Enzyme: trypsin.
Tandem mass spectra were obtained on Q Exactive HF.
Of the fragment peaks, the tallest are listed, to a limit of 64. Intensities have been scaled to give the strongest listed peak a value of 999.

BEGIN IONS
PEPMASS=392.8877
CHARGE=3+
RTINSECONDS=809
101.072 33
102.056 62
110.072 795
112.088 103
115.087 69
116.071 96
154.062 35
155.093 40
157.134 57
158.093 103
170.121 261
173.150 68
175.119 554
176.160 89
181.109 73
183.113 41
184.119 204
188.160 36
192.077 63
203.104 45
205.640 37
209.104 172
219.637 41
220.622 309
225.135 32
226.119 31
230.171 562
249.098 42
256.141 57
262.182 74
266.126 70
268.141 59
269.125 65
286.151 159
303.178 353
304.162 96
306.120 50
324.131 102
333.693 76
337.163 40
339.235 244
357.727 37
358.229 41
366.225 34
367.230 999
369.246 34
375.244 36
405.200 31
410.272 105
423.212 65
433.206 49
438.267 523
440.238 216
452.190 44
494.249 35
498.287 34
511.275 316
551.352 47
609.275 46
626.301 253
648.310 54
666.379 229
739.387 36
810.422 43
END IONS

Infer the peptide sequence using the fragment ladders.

Given a precursor m/z of 392.8877 and a charge of 3+, the neutral mass equals 1175.641 Da.

For the y series, read from the C-terminus and start from water plus a proton (19.018):
y1 175.119: +156.101 = R
y2 303.178: +128.059 = Q
y3 440.238: +137.060 = H
y4 511.275: +71.037 = A
y5 626.301: +115.026 = D
y6 739.387: +113.086 = L/I
y7 810.422: +71.035 = A
Interval from the last y ion to the full peptide (MH+): 366.23 = H with the terminal +229.16

b series, N-terminal end first, starting from the mass of a proton (1.007):
b1 367.230: +366.223 = H with the terminal +229.16
b2 438.267: +71.037 = A
b3 551.352: +113.085 = L/I
b4 666.379: +115.027 = D

(+229.16)-HALDAHQR, calculated mass 1175.636 Da, is the peptide that was matched. These steps cannot tell L from I.

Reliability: firm, 99%
Ion assignments: 101.07 (Q immonium), 110.07 (H immonium), 112.09 (R-NH3 immonium), 158.09 (y1-NH3), 175.12 (y1), 181.11 (int. AH-CO), 184.12 (b1 2+), 209.10 (int. AH), 219.64 (b2 2+), 220.62 (y3 2+), 230.17 (intact tag), 256.14 (y4 2+), 266.13 (int. HQ), 286.15 (y2-NH3), 303.18 (y2), 324.13 (int. DAH), 333.69 (b4 2+), 337.16 (int. AHQ), 339.24 (a1), 367.23 (b1), 410.27 (a2), 423.21 (y3-NH3), 438.27 (b2), 440.24 (y3), 452.19 (int. DAHQ), 494.25 (y4-NH3), 511.28 (y4), 551.35 (b3), 609.28 (y5-NH3), 626.30 (y5), 666.38 (b4), 739.39 (y6), 810.42 (y7)